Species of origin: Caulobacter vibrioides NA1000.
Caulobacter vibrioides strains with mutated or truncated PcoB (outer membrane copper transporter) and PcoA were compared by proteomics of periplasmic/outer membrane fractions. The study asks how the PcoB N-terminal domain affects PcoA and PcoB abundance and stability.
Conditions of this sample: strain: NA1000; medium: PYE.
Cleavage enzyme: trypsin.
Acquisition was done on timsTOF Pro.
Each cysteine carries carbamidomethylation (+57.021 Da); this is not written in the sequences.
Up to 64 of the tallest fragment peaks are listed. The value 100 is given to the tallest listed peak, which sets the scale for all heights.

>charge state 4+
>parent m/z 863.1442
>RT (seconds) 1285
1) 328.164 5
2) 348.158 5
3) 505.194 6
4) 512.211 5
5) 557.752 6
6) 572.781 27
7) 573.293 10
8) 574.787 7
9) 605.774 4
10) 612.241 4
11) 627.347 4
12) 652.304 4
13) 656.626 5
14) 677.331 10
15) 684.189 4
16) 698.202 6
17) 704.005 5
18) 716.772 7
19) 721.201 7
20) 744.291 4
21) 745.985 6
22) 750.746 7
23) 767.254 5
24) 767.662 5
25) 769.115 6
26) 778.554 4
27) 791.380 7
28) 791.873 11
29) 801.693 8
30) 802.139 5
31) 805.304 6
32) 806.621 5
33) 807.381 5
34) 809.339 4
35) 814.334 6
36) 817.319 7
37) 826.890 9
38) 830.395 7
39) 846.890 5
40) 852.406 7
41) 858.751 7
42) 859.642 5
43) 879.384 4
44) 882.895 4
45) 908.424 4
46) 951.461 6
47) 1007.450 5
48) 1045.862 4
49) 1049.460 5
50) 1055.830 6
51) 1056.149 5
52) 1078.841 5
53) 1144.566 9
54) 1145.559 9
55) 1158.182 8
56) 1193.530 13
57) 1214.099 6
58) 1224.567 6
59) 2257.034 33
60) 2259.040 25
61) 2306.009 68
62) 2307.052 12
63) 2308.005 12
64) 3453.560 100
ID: MPGPEQAAPQADPHAGHHMHHAPPPIPTDHAAE
Match confidence: 60%
Alternatives: something unlisted (confidence 40%)
Neutral mass: 3448.548 Da
Fragment matches: 2306.009 [b22], 2257.034 [y21], 572.781 [y11^2], 1193.530 [b12], 791.873 [y30^4], 1144.566 [y11], 801.693 [b23^3], 846.890 [b17^2], 1007.450 [b10], 512.211 [b5], 1049.460 [b20^2]